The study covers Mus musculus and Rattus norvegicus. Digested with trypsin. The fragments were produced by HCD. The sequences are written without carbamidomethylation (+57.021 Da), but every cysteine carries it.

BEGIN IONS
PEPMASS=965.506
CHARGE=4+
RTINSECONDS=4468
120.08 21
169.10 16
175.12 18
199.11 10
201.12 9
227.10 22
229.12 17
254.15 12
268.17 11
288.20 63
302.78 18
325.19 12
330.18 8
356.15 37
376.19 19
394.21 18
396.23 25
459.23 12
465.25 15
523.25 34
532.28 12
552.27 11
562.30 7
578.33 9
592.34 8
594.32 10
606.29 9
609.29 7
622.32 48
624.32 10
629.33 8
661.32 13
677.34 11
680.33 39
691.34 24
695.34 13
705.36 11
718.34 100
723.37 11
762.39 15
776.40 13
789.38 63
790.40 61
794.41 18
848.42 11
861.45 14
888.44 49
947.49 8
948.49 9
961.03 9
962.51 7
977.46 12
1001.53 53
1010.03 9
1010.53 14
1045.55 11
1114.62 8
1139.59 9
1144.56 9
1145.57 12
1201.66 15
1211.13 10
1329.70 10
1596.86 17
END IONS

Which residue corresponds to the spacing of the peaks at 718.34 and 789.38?
Difference 71.04, in line with alanine (A) (residue mass 71.04).

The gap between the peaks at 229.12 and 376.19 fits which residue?
gap=147.07; residue=phenylalanine (F); residue mass=147.07

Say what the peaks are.
y1 +R 175.12, y2 +I 288.20, y4 +ED 532.28, y5 +E 661.32, y6 +G 718.34, y7 +A 789.38, y8 +V 888.44, y9 +L 1001.53, y10 +I 1114.62, y11 +S 1201.66, y12 +Q 1329.70, y15 +PAV 1596.86, y19^2+ 961.03, b2 +VE 229.12, b3 +F 376.19, b6 +VTF 723.37, b7 +A 794.41, b9 +PA 962.51, b6-H2O 705.36, b7-H2O 776.40, a2 201.12, internal AP 169.10, internal PE-CO 199.11, internal PE 227.10, internal PVG 254.15, internal PAV 268.17, internal PVGA 325.19, internal PEE 356.15, internal PPAQ 394.21, internal PAVQ 396.23, internal PPAQE 523.25, internal PEEPV 552.27, internal PAPPAQ 562.30, internal PEEPVG 609.29, internal PPAQEV 622.32, immonium F 120.08

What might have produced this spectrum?
VEFVTFAPAPPAQEVPEEPVGAPAVQSILVAGEEDIR
Match probability: 99%
Alternatives: nothing close